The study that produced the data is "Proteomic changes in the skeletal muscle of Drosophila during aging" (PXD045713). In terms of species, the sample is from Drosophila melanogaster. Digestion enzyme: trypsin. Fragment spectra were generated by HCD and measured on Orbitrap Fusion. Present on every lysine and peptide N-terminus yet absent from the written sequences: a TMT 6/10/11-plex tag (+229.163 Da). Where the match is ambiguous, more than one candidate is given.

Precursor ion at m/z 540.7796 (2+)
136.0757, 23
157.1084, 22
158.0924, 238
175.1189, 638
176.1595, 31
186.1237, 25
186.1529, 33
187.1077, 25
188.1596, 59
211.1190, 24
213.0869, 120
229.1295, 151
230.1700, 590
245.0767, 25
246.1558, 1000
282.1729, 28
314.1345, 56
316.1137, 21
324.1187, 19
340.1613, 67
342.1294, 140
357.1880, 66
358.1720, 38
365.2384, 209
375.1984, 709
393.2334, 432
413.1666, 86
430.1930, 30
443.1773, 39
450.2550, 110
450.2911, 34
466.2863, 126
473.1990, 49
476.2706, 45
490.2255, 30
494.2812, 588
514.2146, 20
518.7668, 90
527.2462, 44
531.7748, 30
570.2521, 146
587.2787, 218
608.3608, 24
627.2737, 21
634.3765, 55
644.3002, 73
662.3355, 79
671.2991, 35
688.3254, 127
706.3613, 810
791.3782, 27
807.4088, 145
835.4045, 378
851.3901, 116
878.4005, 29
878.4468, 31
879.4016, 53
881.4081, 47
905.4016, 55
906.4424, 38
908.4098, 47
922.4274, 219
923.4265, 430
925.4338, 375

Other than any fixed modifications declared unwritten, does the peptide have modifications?
No, none.

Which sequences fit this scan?
YTPDEAR
How sure: secure
Other possibilities: none found

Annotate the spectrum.
136.0757: imm(Y)
157.1084: y1-H2O
158.0924: y1-NH3
175.1189: y1
213.0869: int PD
229.1295: y2-NH3
230.1700: whole tag
245.0767: int DE
246.1558: y2
314.1345: int TPD
316.1137: int DEA
324.1187: int PDE-H2O
342.1294: int PDE
357.1880: y3-H2O
358.1720: y3-NH3
365.2384: a1
375.1984: y3
393.2334: b1
413.1666: int PDEA
443.1773: int TPDE
466.2863: a2
473.1990: y4-NH3
476.2706: b2-H2O
490.2255: y4
494.2812: b2
531.7748: p-H2O 2+
570.2521: y5-NH3
587.2787: y5
671.2991: y6-NH3
688.3254: y6
706.3613: b4
807.4088: a5
835.4045: b5
878.4468: a6
906.4424: b6

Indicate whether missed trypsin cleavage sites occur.
There are none.

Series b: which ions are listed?
b1, b2, b4, b5 and b6.

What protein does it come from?
Eukaryotic translation initiation factor 4C (eIF1A, Q9NJB4), residues 95 to 101.

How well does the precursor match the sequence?
Computed m/z 540.7798, giving -0.4 ppm error.